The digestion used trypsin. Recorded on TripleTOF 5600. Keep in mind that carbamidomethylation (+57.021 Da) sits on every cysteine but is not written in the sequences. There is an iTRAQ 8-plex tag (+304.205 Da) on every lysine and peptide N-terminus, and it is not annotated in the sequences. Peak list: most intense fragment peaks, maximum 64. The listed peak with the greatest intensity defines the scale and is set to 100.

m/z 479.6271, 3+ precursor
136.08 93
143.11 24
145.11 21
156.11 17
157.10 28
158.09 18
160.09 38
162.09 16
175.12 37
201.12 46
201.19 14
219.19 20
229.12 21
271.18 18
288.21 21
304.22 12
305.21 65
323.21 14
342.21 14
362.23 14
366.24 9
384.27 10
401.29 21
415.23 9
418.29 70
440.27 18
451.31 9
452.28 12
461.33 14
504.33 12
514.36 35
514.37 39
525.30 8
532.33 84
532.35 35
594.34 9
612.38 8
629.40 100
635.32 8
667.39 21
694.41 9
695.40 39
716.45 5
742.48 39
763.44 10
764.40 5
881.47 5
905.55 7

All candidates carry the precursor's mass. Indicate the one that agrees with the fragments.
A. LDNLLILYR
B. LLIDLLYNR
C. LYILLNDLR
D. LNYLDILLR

Chosen: D (LNYLDILLR). The matched b and y ions number 2 for A, 2 for B, 3 for C and 10 for D.

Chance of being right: 99%
Fragment matches: immonium Y at 136.08; y1-17 at 158.09; y1 at 175.12; internal LD-28 at 201.12; internal LD at 229.12; y2-17 at 271.18; y2 at 288.21; whole tag at 305.21; y3-17 at 384.27; y3 at 401.29; b1 at 418.29; y4 at 514.37; b2 at 532.33; y5-17 at 612.38; y5 at 629.40; a3 at 667.39; b3 at 695.40; y6 at 742.48; y7 at 905.55